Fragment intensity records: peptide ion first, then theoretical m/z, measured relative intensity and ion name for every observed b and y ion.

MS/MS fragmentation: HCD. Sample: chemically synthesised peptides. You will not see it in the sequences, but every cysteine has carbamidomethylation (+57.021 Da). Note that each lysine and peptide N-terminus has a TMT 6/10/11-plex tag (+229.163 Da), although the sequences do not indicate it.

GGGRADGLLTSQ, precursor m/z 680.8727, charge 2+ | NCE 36
147.0764, 33% [y1]
234.1084, 30% [y2]
287.1917, 3% [b1]
335.1561, 7% [y3]
344.2131, 1% [b2]
372.2035, 100% [b6++]
400.7143, 9% [b7++]
448.2402, 2% [y4]
457.2563, 15% [b8++]
513.7983, 22% [b9++]
557.3357, 2% [b4]
564.3221, 20% [b10++]
607.8382, 19% [b11++]
618.3457, 1% [y6]
628.3728, 2% [b5]
743.3998, 13% [b6]
800.4212, 2% [b7]
913.5053, 7% [b8]
1026.5894, 8% [b9]
1074.5538, 3% [y11]
1127.6371, 3% [b10]
1214.6691, 2% [b11]

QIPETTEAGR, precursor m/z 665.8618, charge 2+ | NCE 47
175.1190, 26% [y1]
232.1404, 5% [y2]
303.1775, 28% [y3]
358.2288, 100% [b1]
432.2201, 4% [y4]
471.3128, 38% [b2]
533.2678, 3% [y5]
634.3155, 12% [y6]
697.4082, 7% [b4]
763.3581, 3% [y7]
798.4559, 3% [b5]
860.4108, 19% [y8]
973.4949, 3% [y9]

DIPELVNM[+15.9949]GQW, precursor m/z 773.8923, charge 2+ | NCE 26
205.0972, 4% [y1]
333.1557, 3% [y2]
345.1971, 4% [b1]
390.1772, 3% [y3]
458.2812, 25% [b2]
537.2126, 4% [y4]
555.3340, 1% [b3]
651.2555, 17% [y5]
684.3766, 24% [b4]
750.3239, 3% [y6]
797.4606, 48% [b5]
863.4080, 2% [y7]
896.5291, 100% [b6]
1010.5720, 28% [b7]
1089.5034, 6% [y9]
1157.6074, 14% [b8]
1214.6288, 12% [b9]
1342.6874, 5% [b10]

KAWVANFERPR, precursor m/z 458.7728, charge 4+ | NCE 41
136.5895, 1% [y2++]
175.1190, 36% [y1]
214.6400, 15% [y3++]
272.1717, 43% [y2]
279.1613, 2% [y4++]
294.2177, 15% [b1++]
329.7362, 46% [b2++]
352.6956, 6% [y5++]
409.7170, 5% [y6++]
422.7759, 100% [b3++]
428.2728, 6% [y3]
445.2356, 10% [y7++]
472.3101, 48% [b4++]
494.7698, 8% [y8++]
507.8287, 30% [b5++]
553.3242, 4% [b10+++]
557.3154, 4% [y4]
564.8502, 22% [b6++]
587.4281, 3% [b1]
587.8094, 5% [y9++]
623.3280, 8% [y10++]
638.3843, 1% [b7++]
658.4652, 4% [b2]
702.9056, 3% [b8++]
704.3839, 5% [y5]
818.4268, 6% [y6]
844.5446, 2% [b3]
889.4639, 11% [y7]
943.6129, 1% [b4]
988.5323, 4% [y8]
1174.6116, 2% [y9]
1245.6487, 2% [y10]